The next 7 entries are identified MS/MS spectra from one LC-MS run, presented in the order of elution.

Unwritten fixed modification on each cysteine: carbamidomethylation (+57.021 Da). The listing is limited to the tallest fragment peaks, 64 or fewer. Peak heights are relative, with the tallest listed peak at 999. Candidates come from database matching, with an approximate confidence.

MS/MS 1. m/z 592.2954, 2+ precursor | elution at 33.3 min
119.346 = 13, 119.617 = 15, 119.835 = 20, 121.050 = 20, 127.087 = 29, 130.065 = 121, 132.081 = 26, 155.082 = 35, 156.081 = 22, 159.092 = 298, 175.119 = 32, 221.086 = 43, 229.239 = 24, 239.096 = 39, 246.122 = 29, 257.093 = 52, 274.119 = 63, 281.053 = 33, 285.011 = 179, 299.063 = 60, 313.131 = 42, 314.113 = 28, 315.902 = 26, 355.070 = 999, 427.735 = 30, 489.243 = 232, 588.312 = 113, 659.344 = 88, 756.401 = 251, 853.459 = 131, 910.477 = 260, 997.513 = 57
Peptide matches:
  WSGPPAVGQER: very strong
Bond coverage: 8 of 10; Protein: Rabenosyn-5 (RBSN, Q9H1K0); Protein positions: 600-610; Protein's organism: Homo sapiens
Annotated peaks: 175.119: y1; 489.243: y4; 588.312: y5; 659.344: y6; 756.401: y7; 853.459: y8; 910.477: y9; 997.513: y10; 274.119: b2; 313.131: b3-H2O; 246.122: a2; 127.087: GP-CO internal; 155.082: GP internal; 159.092: imm. W

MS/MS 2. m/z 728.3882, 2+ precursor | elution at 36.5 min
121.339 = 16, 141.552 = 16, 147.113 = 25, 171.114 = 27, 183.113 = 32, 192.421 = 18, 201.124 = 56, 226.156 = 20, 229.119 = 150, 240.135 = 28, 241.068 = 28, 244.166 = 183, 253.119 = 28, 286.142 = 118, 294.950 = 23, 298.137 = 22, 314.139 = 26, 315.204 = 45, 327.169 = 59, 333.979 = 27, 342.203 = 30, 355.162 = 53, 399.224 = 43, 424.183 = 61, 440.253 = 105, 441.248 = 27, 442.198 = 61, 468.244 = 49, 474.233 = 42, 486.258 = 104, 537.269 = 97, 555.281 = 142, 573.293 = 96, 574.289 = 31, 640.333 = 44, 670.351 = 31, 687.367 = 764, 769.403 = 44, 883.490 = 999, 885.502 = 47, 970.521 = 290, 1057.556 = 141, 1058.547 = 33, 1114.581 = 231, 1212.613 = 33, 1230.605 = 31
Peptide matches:
  LDLGSSPVPSSTAPK: very strong
Bond coverage: 10 of 14; Protein: Rabenosyn-5 (RBSN, Q9H1K0); Protein positions: 573-587; Protein's organism: Homo sapiens
Annotated peaks: 147.113: y1; 244.166: y2; 315.204: y3; 687.367: y7; 883.490: y9; 970.521: y10; 1057.556: y11; 1114.581: y12; 229.119: b2; 342.203: b3; 399.224: b4; 486.258: b5; 573.293: b6; 670.351: b7; 769.403: b8; 1212.613: b13; 226.156: y2-H2O; 468.244: b5-H2O; 555.281: b6-H2O; 201.124: a2; 171.114: LG internal; 286.142: DLG internal

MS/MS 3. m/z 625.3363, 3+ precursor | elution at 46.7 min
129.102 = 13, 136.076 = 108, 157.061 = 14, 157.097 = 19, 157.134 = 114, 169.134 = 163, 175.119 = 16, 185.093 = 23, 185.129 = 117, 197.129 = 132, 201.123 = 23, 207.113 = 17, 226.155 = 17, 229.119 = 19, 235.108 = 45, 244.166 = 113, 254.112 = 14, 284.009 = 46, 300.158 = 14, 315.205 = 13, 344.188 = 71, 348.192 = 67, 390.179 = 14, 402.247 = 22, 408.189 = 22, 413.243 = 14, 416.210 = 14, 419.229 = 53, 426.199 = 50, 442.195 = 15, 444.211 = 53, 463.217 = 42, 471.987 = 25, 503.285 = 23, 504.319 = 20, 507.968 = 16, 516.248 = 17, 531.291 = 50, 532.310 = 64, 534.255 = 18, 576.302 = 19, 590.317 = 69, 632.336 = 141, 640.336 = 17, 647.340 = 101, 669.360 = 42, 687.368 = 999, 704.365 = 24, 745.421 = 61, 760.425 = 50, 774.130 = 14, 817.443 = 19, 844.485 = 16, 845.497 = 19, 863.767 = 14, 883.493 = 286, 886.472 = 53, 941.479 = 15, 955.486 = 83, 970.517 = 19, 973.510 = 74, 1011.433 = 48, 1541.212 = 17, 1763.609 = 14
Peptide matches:
  LAYALDLGSSPVPSSTAPK: very strong
Bond coverage: 14 of 18; Protein: Rabenosyn-5 (RBSN, Q9H1K0); Protein positions: 569-587; Protein's organism: Homo sapiens
Annotated peaks: 244.166: y2; 315.205: y3; 503.285: y5; 590.317: y6; 687.368: y7; 344.188: y7^2; 883.493: y9; 970.517: y10; 185.129: b2; 348.192: b3; 419.229: b4; 532.310: b5; 647.340: b6; 760.425: b7; 817.443: b8; 129.102: y1-H2O; 226.155: y2-H2O; 669.360: y7-H2O; 886.472: b9-H2O; 973.510: b10-H2O; 157.134: a2; 504.319: a5; 157.097: SP-CO internal; 169.134: PV-CO internal; 185.093: SP internal; 197.129: PV internal; 201.123: LD-CO internal; 207.113: AY-CO internal; 229.119: LD internal; 235.108: AY internal; 300.158: ALD internal; 413.243: ALDL internal; 444.211: PSSTA internal; 463.217: YALD internal; 136.076: imm. Y

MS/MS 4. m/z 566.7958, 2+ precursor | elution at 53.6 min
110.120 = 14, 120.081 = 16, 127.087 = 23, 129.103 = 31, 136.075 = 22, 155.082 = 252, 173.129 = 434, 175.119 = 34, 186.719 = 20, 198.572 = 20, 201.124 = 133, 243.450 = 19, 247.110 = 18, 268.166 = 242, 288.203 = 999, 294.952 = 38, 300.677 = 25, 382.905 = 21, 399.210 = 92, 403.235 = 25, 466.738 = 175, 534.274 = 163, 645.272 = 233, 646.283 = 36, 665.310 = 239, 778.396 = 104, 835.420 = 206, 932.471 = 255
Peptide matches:
  SLPGLMMDLR: very strong
Bond coverage: 8 of 9; Protein: Vacuolar protein sorting-associated protein 45 (VPS45, Q9NRW7); Protein positions: 402-411; Protein's organism: Homo sapiens
Annotated peaks: 175.119: y1; 288.203: y2; 403.235: y3; 534.274: y4; 665.310: y5; 778.396: y6; 835.420: y7; 932.471: y8; 466.738: y8^2; 201.124: b2; 173.129: a2; 127.087: PG-CO internal; 155.082: PG internal; 268.166: LPG internal; 645.272: PGLMMD internal

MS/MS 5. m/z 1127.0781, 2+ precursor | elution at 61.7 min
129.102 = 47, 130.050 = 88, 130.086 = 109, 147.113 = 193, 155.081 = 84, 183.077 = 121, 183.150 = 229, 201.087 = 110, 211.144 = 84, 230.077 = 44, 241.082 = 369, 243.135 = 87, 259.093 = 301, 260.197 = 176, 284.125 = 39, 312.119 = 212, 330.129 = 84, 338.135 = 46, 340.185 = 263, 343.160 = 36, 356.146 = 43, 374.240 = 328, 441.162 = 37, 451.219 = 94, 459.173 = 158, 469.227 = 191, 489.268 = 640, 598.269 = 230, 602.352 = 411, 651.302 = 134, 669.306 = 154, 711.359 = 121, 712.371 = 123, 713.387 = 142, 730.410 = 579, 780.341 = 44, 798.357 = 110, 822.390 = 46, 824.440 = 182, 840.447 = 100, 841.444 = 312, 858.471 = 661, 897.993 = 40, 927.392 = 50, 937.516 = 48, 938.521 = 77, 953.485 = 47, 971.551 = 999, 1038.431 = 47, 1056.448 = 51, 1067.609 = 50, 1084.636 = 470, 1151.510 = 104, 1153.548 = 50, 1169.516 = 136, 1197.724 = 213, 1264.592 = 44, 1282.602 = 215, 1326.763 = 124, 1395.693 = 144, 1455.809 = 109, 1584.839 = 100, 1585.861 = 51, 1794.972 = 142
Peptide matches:
  EAEEPIEEELLLQQIDNIK: very strong
Bond coverage: 16 of 18; Protein: Rabenosyn-5 (RBSN, Q9H1K0); Protein positions: 729-747; Protein's organism: Homo sapiens
Annotated peaks: 147.113: y1; 260.197: y2; 374.240: y3; 489.268: y4; 602.352: y5; 730.410: y6; 858.471: y7; 971.551: y8; 1084.636: y9; 1197.724: y10; 1326.763: y11; 1455.809: y12; 1584.839: y13; 1794.972: y15; 897.993: y15^2; 201.087: b2; 330.129: b3; 459.173: b4; 669.306: b6; 798.357: b7; 927.392: b8; 1056.448: b9; 1169.516: b10; 1282.602: b11; 1395.693: b12; 129.102: y1-H2O; 130.086: y1-NH3; 713.387: y6-NH3; 840.447: y7-H2O; 841.444: y7-NH3; 1067.609: y9-NH3; 183.077: b2-H2O; 312.119: b3-H2O; 441.162: b4-H2O; 651.302: b6-H2O; 780.341: b7-H2O; 1038.431: b9-H2O; 1151.510: b10-H2O; 1264.592: b11-H2O; 183.150: PI-CO internal; 211.144: PI internal; 230.077: DN internal; 241.082: EE-H2O internal; 243.135: IE internal; 259.093: EE internal; 338.135: EEP-H2O internal; 340.185: EPI internal; 343.160: IDN internal; 356.146: EEP internal; 469.227: EEPI internal; 598.269: PIEEE internal; 711.359: PIEEEL internal

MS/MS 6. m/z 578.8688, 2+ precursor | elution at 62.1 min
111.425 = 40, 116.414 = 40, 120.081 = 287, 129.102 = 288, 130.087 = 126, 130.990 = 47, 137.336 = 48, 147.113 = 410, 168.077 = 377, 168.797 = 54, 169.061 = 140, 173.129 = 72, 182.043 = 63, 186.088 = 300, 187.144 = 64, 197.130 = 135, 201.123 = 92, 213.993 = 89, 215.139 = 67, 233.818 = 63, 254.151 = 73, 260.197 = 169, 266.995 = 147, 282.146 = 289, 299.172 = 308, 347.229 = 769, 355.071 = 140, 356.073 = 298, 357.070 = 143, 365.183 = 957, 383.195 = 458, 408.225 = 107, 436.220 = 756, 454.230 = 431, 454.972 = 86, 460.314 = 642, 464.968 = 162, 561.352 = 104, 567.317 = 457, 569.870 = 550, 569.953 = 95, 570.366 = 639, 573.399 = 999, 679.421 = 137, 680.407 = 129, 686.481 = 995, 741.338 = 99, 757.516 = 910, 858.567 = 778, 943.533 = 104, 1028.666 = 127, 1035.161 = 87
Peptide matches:
  QGLTALLLSLK: very strong
Bond coverage: 10 of 10; Protein: Vacuolar protein sorting-associated protein 45 (VPS45, Q9NRW7); Protein positions: 160-170; Protein's organism: Homo sapiens
Annotated peaks: 147.113: y1; 260.197: y2; 347.229: y3; 460.314: y4; 573.399: y5; 686.481: y6; 757.516: y7; 858.567: y8; 1028.666: y10; 186.088: b2; 299.172: b3; 129.102: y1-H2O; 130.087: y1-NH3; 168.077: b2-H2O; 169.061: b2-NH3; 282.146: b3-NH3; 383.195: b4-NH3; 454.230: b5-NH3; 567.317: b6-NH3; 679.421: b7-H2O; 569.870: precursor-H2O^2; 173.129: LS-CO internal; 187.144: LT-CO internal; 197.130: LT-H2O internal; 201.123: LS internal; 215.139: LT internal

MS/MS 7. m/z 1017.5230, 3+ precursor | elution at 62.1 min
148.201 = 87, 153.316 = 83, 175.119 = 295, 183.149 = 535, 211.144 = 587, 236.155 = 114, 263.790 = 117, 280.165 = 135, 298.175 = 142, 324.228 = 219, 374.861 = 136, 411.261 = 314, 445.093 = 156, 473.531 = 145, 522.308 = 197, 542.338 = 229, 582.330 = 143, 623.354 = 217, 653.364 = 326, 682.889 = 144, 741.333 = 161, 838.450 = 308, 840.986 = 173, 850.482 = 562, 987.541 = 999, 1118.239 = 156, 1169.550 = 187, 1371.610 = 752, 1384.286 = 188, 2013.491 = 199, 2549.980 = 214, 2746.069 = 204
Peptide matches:
  LPLSGGQGQSEDSDPLLQQIHNITSFIR: strong
Bond coverage: 12 of 27; Protein: Rabenosyn-5 (RBSN, Q9H1K0); Protein positions: 444-471; Protein's organism: Homo sapiens
Annotated peaks: 175.119: y1; 522.308: y4; 623.354: y5; 850.482: y7; 987.541: y8; 211.144: b2; 324.228: b3; 411.261: b4; 653.364: b7; 838.450: b9; 1169.550: b12; 1371.610: b14; 183.149: a2; 280.165: PLS-H2O internal; 298.175: PLS internal

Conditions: Sample organism: Homo sapiens. The experiment used HCD for fragmentation.